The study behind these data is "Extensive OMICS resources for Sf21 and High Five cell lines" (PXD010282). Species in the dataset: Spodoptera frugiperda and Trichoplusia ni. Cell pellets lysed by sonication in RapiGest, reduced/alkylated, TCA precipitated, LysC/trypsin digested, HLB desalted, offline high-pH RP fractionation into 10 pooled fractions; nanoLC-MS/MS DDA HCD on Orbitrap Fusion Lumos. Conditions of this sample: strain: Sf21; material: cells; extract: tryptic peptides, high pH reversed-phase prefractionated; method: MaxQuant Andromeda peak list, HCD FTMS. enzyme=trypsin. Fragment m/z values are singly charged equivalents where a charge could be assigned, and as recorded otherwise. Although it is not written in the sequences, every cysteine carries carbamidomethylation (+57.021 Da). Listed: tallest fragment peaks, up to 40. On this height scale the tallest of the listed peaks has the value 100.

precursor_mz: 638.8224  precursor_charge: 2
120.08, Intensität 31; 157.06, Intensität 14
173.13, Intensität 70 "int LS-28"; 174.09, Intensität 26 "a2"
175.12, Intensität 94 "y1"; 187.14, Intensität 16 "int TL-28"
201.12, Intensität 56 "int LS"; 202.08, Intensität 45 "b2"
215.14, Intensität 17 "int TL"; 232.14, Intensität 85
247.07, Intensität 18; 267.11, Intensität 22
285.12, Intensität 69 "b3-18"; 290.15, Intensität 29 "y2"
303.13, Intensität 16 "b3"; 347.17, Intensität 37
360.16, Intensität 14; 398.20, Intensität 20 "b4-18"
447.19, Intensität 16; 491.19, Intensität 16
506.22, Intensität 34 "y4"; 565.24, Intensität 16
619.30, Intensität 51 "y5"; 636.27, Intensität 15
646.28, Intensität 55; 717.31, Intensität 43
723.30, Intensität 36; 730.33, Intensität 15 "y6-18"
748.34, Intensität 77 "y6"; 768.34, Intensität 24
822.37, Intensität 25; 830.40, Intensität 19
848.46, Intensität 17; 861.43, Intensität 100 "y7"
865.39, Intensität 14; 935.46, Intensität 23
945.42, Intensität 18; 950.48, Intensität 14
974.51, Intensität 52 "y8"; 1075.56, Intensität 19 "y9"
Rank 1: NSTLLELSEDR (confidence 99%)
PTMs: none
Chemical formula: C52H89N15O22
Monoisotopic mass: 1275.6307 Da
Error: -0.3 ppm
Explained intensity: 59%
Backbone bonds with an ion: 8 of 10
Neutral mass: 1275.630 Da
Stretches of unproven order: N1-S2, S8-E9